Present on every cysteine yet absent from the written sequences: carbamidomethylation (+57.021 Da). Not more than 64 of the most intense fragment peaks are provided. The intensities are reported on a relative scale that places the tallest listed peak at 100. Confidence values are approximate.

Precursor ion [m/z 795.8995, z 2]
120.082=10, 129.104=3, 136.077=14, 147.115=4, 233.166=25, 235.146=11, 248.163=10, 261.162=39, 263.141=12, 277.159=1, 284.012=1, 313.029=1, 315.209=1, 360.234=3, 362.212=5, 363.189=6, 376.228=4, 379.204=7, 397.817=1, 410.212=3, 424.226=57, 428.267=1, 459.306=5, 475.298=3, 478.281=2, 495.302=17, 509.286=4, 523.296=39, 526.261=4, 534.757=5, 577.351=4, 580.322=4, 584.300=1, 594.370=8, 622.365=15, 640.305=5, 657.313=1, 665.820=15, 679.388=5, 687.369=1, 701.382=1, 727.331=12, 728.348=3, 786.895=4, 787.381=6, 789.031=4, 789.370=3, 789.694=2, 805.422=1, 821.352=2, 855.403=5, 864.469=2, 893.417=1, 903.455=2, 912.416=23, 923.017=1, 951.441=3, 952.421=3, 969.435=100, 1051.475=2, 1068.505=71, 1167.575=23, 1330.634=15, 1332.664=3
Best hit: FLYVVGGQSNYDTK (99%)
PTMs: none
Matched intensity: 89%
Labelled peaks: 147.12 y1, 248.16 y2, 363.19 y3, 526.26 y4, 640.31 y5, 727.33 y6, 912.42 y8, 969.44 y9, 1068.51 y10, 534.76 y10++, 1167.58 y11, 1330.63 y12, 665.82 y12++, 261.16 b2, 424.23 b3, 523.30 b4, 622.37 b5, 679.39 b6, 864.47 b8, 129.10 y1-H2O, 1051.48 y10-NH3, 657.31 y12-NH3++, 233.17 a2, 495.30 a4, 594.37 a5, 786.90 p-H2O++, 787.38 p-NH3++, 235.15 YV-CO internal, 263.14 YV internal, 277.16 LY internal, 362.21 YVV internal, 376.23 LYV internal, 475.30 LYVV internal, 120.08 imm(F), 136.08 imm(Y)

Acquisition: The specimen is from Homo sapiens. Frag. method: HCD.